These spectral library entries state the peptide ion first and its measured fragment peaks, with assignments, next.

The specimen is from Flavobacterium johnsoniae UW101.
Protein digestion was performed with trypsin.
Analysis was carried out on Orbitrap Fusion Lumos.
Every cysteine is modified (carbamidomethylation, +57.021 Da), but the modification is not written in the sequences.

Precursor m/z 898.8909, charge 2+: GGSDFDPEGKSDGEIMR
[175.12,60](y(1))  [186.12,26](internal GK)  [199.11,43](internal PE-CO)  [202.08,34](b(3))  [203.07,31](internal SD)  [227.10,60](internal PE)
[235.11,31](internal DF-CO)  [263.10,42](internal DF)  [284.12,33](internal PEG)  [299.10,84](b(4)-H2O)  [306.16,31](y(2))  [317.11,99](b(4))
[378.13,27](internal DFD)  [412.22,58](internal PEGK)  [418.17,28]  [419.16,44]  [419.24,58](y(3))  [432.14,30]
[436.18,53](a(5))  [446.17,28](b(5)-H2O)  [464.18,42](b(5))  [496.75,28](y(9)²⁺)  [561.19,46](b(6)-H2O)  [561.27,27](y(10)²⁺)
[579.20,59](b(6))  [600.79,33](y(11)-H2O²⁺)  [605.31,289](y(5))  [609.79,351](y(11)²⁺)  [614.28,29](internal PEGKSD)  [667.31,39](y(12)²⁺)
[720.33,69](y(6))  [740.84,35](y(13)²⁺)  [805.30,26](b(8))  [807.37,285](y(7))  [935.46,85](y(8))  [992.48,331](y(9))
[1121.52,115](y(10))  [1200.57,60](y(11)-H2O)  [1218.58,999](y(11))  [1333.60,111](y(12))
Posterior probability: 99%

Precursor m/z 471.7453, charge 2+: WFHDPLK
[110.07,114](immonium H)  [129.10,303](y(1)-H2O)  [130.07,95]  [130.09,290](y(1)-NH3)  [132.08,116]  [147.11,501](y(1))
[159.09,640](immonium W)  [170.06,141]  [181.11,46]  [183.15,231](internal PL-CO)  [187.09,37]  [211.14,138](internal PL)
[234.13,188]  [244.11,52]  [245.13,35]  [253.09,536](internal HD)  [260.20,181](y(2))  [261.14,91]
[285.13,73](internal FH)  [289.13,303]  [305.17,82](y(5)²⁺)  [306.16,233](a(2))  [317.13,47]  [339.24,45](y(3)-H2O)
[357.25,999](y(3))  [378.14,35]  [400.16,226](internal FHD)  [428.16,43]  [454.18,35]  [463.23,136](precursor-NH3²⁺)
[497.23,92]  [569.21,477]  [586.24,192](b(4))  [609.33,337](y(5))  [666.26,160]  [683.29,34](b(5))
[751.35,87]  [756.40,273](y(6))  [779.35,80]  [796.38,39](b(6))
Posterior probability: 99%

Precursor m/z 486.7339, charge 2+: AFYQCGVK
[101.07,56](immonium Q)  [120.08,784](immonium F)  [129.10,91](y(1)-H2O)  [130.09,90](y(1)-NH3)  [136.08,427](immonium Y)  [147.11,167](y(1))
[175.12,37]  [181.10,39]  [184.07,72]  [191.12,810](a(2))  [195.04,51]  [212.07,57]
[219.11,162](b(2))  [229.09,72]  [278.15,91]  [283.14,88]  [288.10,43]  [289.13,58]
[292.13,89](internal YQ)  [303.20,72](y(3))  [306.14,49]  [317.13,102](internal CGV)  [445.19,37](internal QCGV)  [448.22,94]
[452.16,39](internal YQC)  [463.23,380](y(4))  [468.75,97]  [509.18,64](internal YQCG)  [519.25,89]  [573.28,85]
[574.27,188](y(5)-NH3)  [580.25,48]  [581.26,51]  [591.29,244](y(5))  [608.25,41]  [632.34,82]
[719.32,35]  [754.35,999](y(6))  [826.44,118]  [901.42,87](y(7))
Posterior probability: 99%

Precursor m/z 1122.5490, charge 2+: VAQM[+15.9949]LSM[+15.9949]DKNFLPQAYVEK
[178.21,106]  [226.12,418](internal PQ)  [258.14,234](y(2)-H2O)  [276.15,237](y(2))  [297.16,584](internal PQA)  [299.17,259](b(3))
[317.22,120]  [375.22,253](y(3))  [382.21,111](b(4)-CH4SO)  [432.22,171]  [446.20,167](b(4))  [460.22,283](internal AQM[+15.9949]L)
[531.29,131](a(5))  [538.29,369](y(4))  [559.29,199](b(5))  [609.33,208](y(5))  [688.32,142](internal PQAYVE)  [701.40,87]
[817.43,83]  [834.43,999](y(7))  [852.39,182]  [947.52,182](y(8))  [966.48,88]  [973.99,117]
[1058.56,93]  [1059.05,168]  [1090.56,91]  [1091.06,192]  [1095.58,90]  [1208.63,117](y(10))
[1210.64,141]  [1233.59,145](b(11)-CH4SO)  [1302.67,86]  [1319.68,147]  [1337.72,88]  [1346.68,213](b(12)-CH4SO)
[1393.65,84](b(12)-NH3)  [1410.67,182](b(12))  [1493.19,80]  [1686.83,95]
Posterior probability: 99%